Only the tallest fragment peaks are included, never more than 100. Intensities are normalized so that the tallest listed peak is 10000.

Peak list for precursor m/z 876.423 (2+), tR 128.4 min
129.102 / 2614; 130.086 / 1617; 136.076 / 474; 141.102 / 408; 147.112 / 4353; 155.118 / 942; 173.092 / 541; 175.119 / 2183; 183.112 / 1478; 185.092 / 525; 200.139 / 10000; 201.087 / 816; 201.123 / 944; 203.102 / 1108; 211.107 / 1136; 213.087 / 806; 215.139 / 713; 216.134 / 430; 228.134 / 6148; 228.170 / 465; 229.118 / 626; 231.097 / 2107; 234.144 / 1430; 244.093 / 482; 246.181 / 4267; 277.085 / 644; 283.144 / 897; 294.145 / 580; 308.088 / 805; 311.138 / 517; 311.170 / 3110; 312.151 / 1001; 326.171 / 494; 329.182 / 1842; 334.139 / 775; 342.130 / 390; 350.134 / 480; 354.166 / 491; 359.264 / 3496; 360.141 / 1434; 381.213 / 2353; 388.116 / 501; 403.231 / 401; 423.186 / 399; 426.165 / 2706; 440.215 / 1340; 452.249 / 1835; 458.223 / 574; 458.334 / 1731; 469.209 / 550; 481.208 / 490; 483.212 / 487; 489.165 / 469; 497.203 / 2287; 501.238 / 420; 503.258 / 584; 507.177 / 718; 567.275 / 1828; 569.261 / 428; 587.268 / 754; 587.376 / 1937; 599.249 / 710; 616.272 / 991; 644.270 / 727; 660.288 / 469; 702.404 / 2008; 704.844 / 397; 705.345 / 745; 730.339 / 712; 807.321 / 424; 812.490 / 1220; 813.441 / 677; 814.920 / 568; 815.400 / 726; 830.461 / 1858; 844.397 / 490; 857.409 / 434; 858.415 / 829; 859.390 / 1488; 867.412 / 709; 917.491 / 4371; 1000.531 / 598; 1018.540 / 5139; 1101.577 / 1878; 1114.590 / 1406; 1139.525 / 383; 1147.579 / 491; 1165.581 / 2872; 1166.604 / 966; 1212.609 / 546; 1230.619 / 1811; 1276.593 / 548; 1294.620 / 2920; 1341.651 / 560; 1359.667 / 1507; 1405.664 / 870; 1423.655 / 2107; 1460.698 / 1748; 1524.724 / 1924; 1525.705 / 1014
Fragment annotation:
147.112	y1 +K
246.181	y2 +V
359.264	y3 +I
458.334	y4 +V
587.376	y5 +E
702.404	y6 +D
830.461	y7 +Q
917.491	y8 +S
1018.540	y9 +T
1165.581	y10 +M(ox)
1294.620	y11 +E
1423.655	y12 +E
1524.724	y13 +T
228.134	b2 +NL
329.182	b3 +T
458.223	b4 +E
587.268	b5 +E
129.102	y1-H2O
130.086	y1-NH3
228.170	y2-H2O
813.441	y7-NH3
1000.531	y9-H2O
1101.577	y10-CH4SO
1147.579	y10-H2O
1230.619	y11-CH4SO
1276.593	y11-H2O
1359.667	y12-CH4SO
1405.664	y12-H2O
211.107	b2-NH3
311.170	b3-H2O
312.151	b3-NH3
440.215	b4-H2O
569.261	b5-H2O
200.139	a2
867.412	precursor-H2O++
201.123	internal EV-CO
203.102	internal TE-CO
213.087	internal TE-H2O
215.139	internal LT
229.118	internal EV
231.097	internal TE
244.093	internal QD
277.085	internal EM(ox)
342.130	internal TEE-H2O
360.141	internal TEE
507.177	internal TEEM(ox)
Top hit: NLTEEM(ox)TSQDEVIVK
Probability: 0.99
PTMs: oxidation on M6
Formula: C72H122N18O30S
Monoisotopic mass: 1750.8295 Da
Share of listed intensity explained: 65%
Precursor neutral mass: 1750.831 Da
Residues the ladder does not order: N1-L2

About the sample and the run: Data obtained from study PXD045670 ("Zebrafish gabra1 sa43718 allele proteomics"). This sample is of Danio rerio origin. Experimental condition: material: whole brain homogenate. The protease used was trypsin. Instrument for these spectra: Q Exactive.